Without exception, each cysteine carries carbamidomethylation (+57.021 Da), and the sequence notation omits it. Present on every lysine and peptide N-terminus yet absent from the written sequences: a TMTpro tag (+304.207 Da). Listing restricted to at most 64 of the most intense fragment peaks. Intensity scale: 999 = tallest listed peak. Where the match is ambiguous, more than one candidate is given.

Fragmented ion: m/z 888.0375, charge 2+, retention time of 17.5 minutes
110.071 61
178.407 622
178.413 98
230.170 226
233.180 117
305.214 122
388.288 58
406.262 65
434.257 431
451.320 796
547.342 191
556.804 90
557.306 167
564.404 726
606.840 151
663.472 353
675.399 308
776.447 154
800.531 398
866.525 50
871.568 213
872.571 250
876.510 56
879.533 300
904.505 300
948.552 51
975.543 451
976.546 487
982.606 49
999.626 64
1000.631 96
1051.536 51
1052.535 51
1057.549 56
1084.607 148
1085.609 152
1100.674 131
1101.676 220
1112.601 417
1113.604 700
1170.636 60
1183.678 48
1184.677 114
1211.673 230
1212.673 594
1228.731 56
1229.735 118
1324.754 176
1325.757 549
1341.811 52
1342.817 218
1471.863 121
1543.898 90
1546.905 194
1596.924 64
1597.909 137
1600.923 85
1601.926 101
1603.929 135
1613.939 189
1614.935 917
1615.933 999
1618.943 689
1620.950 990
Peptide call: ELQTQAHVIK - 99%
Mass error: +0.4 ppm
Matched intensity: 41%
Backbone bonds with an ion: 9 of 9
Species: Homo sapiens
Peptide ends: one end was not made by the enzyme
Annotation:
110.071 61 "imm(H)"
178.407 622 "unassigned"
178.413 98 "unassigned"
230.170 226 "unassigned"
233.180 117 "unassigned"
305.214 122 "cleaved tag"
388.288 58 "unassigned"
406.262 65 "a1+"
434.257 431 "b1+"
451.320 796 "y1+"
547.342 191 "b2+"
556.804 90 "b7++"
557.306 167 "unassigned"
564.404 726 "y2+"
606.840 151 "unassigned"
663.472 353 "y3+"
675.399 308 "b3+"
776.447 154 "b4+"
800.531 398 "y4+"
866.525 50 "unassigned"
871.568 213 "y5+"
872.571 250 "unassigned"
876.510 56 "a5+"
879.533 300 "unassigned"
904.505 300 "b5+"
948.552 51 "unassigned"
975.543 451 "b6+"
976.546 487 "b6+ isotope"
982.606 49 "y6-NH3+"
999.626 64 "y6+"
1000.631 96 "unassigned"
1051.536 51 "unassigned"
1052.535 51 "unassigned"
1057.549 56 "unassigned"
1084.607 148 "a7+"
1085.609 152 "a7+ isotope"
1100.674 131 "y7+"
1101.676 220 "unassigned"
1112.601 417 "b7+"
1113.604 700 "unassigned"
1170.636 60 "unassigned"
1183.678 48 "a8+"
1184.677 114 "unassigned"
1211.673 230 "b8+"
1212.673 594 "unassigned"
1228.731 56 "y8+"
1229.735 118 "unassigned"
1324.754 176 "b9+"
1325.757 549 "unassigned"
1341.811 52 "y9+"
1342.817 218 "unassigned"
1471.863 121 "unassigned"
1543.898 90 "unassigned"
1546.905 194 "unassigned"
1596.924 64 "unassigned"
1597.909 137 "unassigned"
1600.923 85 "unassigned"
1601.926 101 "unassigned"
1603.929 135 "unassigned"
1613.939 189 "unassigned"
1614.935 917 "unassigned"
1615.933 999 "unassigned"
1618.943 689 "unassigned"
1620.950 990 "unassigned"

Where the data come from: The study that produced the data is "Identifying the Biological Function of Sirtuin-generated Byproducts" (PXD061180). organism=Homo sapiens. Experimental condition: strain: HCT116; material: cell lysate; extract: soluble fraction after 48-58 °C heat gradient; multiplexed treatments: water control, O-acetyl-ADP-ribose, ADP-ribose, nicotinamide, NAD, AMP (1 mM each). Digestion of the proteins employed trypsin. Acquisition: HCD on Orbitrap Fusion Lumos.